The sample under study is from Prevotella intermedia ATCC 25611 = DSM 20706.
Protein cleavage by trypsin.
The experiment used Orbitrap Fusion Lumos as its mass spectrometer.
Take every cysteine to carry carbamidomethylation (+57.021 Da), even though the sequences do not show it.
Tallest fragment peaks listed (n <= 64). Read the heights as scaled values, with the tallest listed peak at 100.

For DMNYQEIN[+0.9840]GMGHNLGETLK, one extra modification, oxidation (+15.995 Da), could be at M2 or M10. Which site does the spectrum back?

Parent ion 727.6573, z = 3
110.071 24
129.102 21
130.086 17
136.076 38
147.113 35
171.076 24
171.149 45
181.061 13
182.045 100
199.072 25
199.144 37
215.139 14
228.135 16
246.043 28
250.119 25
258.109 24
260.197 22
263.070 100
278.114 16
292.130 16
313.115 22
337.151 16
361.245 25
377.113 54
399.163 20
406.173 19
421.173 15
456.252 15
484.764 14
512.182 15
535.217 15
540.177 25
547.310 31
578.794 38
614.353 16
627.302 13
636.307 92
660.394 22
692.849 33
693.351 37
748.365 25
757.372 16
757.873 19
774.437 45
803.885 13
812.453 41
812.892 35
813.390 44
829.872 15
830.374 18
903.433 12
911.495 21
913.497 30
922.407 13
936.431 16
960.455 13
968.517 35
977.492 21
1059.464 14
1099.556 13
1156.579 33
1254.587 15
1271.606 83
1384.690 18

The observation of b2 at 263.070, y12^2 at 636.307 and y12 at 1271.606 is consistent with M2 and inconsistent with M10. It sits on M2: DM[+15.9949]NYQEIN[+0.9840]GMGHNLGETLK.

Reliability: secure
Explained peaks:
immonium H 110.071
y1-H2O 129.102
y1-NH3 130.086
immonium Y 136.076
y1 147.113
b2-CH4SO 199.072
TL internal 215.139
NL internal 228.135
NY-CO internal 250.119
QE internal 258.109
y2 260.197
b2 263.070
NY internal 278.114
YQ internal 292.130
b3-CH4SO 313.115
y3 361.245
b3 377.113
NYQ internal 406.173
YQE internal 421.173
y8^2 456.252
y9^2 484.764
a4 512.182
NYQE internal 535.217
b4 540.177
y5 547.310
y11^2 578.794
y12-H2O^2 627.302
y12^2 636.307
y6 660.394
y13^2 692.849
y13^2 iso1 693.351
y14-H2O^2 748.365
y14^2 757.372
y14^2 iso1 757.873
y7 774.437
y15-NH3^2 812.892
y15-NH3^2 iso1 813.390
y8 911.495
y9 968.517
y10 1099.556
y11 1156.579
y12-NH3 1254.587
y12 1271.606
y13 1384.690